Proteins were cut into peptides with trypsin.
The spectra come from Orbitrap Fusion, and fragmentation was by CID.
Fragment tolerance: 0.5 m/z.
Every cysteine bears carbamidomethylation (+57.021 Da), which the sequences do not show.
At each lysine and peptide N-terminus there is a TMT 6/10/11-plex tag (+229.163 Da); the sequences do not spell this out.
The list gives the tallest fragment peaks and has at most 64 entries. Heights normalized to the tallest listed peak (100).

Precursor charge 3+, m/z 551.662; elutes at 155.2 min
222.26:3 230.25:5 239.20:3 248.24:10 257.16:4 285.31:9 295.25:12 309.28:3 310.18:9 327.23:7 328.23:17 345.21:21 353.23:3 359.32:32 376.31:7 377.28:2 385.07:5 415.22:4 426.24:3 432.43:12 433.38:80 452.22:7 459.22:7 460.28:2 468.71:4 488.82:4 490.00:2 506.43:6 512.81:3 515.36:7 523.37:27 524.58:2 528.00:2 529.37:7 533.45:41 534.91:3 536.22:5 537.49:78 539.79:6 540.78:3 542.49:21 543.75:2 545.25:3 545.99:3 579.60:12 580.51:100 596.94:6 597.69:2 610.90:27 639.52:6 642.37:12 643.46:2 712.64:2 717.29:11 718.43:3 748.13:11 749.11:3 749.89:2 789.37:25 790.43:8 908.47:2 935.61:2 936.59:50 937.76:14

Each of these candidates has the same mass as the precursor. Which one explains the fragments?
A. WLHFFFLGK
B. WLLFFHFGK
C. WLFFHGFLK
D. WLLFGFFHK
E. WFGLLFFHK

B; WLLFFHFGK. Matches among the b and y ions: 6 for A, 14 for B, 4 for C, 8 for D and 5 for E.

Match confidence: 99%
Assigned peaks: 376.31 is y1, 433.38 is y2, 580.51 is y3, 717.29 is y4, 359.32 is y4^2, 506.43 is y6^2, 529.37 is b2, 642.37 is b3, 789.37 is b4, 936.59 is b5, 537.49 is b6^2, 610.90 is b7^2, 639.52 is b8^2, 377.28 is y1 iso1, 643.46 is b3 iso1, 718.43 is y4 iso1, 790.43 is b4 iso1, 937.76 is b5 iso1